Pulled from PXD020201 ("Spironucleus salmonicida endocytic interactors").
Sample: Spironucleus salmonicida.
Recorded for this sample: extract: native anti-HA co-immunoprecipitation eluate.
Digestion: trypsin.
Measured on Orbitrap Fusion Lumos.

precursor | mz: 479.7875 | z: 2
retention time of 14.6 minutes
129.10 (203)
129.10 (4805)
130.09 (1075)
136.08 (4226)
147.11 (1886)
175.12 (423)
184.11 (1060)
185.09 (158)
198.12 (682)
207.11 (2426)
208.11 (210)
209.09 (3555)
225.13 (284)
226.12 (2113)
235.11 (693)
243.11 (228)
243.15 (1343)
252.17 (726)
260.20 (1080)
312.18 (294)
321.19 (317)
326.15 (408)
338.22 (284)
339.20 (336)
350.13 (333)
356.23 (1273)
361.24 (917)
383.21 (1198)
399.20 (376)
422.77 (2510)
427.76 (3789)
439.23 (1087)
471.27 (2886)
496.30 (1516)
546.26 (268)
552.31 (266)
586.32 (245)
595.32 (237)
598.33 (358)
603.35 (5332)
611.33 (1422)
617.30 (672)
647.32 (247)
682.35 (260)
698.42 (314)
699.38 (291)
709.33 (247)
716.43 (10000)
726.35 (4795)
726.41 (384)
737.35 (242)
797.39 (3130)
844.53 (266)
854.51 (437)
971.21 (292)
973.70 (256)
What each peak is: 147.11 -> y(1), 260.20 -> y(2), 361.24 -> y(3), 603.35 -> y(5), 716.43 -> y(6), 844.53 -> y(7), 422.77 -> y(7)++, 243.15 -> b(2), 356.23 -> b(3), 598.33 -> b(5), 699.38 -> b(6), 129.10 -> y(1)-H2O, 130.09 -> y(1)-NH3, 586.32 -> y(5)-NH3, 698.42 -> y(6)-H2O, 225.13 -> b(2)-H2O, 226.12 -> b(2)-NH3, 338.22 -> b(3)-H2O, 339.20 -> b(3)-NH3, 682.35 -> b(6)-NH3, 471.27 -> parent-NH3++, 243.11 -> internal-NQ
Interpretation: NKLNQTLK 99%
Modified residues: none | Calculated mass: 957.5607 Da | Precursor mass error: -0.3 ppm | Intensity explained: 51% | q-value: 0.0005 | Source protein: Kinase (SS50377_18486, V6LCH9) | Residues: 408-415 | Species: Spironucleus salmonicida